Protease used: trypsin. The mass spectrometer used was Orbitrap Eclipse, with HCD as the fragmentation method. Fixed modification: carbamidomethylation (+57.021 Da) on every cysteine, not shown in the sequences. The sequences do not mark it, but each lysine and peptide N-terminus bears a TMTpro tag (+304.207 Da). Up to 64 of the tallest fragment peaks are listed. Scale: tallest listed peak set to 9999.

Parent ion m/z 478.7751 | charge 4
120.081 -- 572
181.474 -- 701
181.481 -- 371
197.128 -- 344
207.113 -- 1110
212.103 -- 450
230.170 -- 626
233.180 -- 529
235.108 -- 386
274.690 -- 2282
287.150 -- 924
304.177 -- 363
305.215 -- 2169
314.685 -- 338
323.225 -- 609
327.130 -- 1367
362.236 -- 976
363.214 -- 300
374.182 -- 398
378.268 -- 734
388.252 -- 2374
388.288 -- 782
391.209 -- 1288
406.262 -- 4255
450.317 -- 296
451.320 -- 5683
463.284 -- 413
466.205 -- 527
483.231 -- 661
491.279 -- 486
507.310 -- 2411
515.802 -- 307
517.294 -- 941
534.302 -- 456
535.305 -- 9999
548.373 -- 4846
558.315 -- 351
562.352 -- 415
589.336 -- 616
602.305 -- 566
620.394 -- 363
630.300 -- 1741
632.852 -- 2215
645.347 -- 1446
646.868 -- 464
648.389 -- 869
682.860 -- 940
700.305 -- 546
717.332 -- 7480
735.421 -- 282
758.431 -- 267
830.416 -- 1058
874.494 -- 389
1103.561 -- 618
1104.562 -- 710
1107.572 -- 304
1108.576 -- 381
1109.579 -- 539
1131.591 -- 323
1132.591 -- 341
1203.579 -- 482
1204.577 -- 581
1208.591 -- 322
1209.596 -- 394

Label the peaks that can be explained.
451.320: y1 +K, 548.373: y2 +P, 274.690: y2²⁺, 874.494: y5 +PND, 515.802: y6²⁺ +R, 589.336: y7²⁺ +F, 632.852: y8²⁺ +S, 406.262: b1 +T, 535.305: b2 +E, 648.389: b3 +I, 735.421: b4 +S, 682.860: b9²⁺, 517.294: b2-H2O, 378.268: a1, 507.310: a2, 620.394: a3, 207.113: internal-SF-CO, 212.103: internal-PN, 235.108: internal-SF, 304.177: internal-FR, 327.130: internal-PND, 391.209: internal-SFR, 483.231: internal-RPND, 120.081: immonium F, 305.215: whole tag

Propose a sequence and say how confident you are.
TEISFRPNDPK
Confidence in the match: almost certain, 99%

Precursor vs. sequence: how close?
Calculation gives m/z 478.7751, hence an error of +0.1 ppm.

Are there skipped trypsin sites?
No, none.

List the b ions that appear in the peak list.
b1, b2, b3, b4 and b9.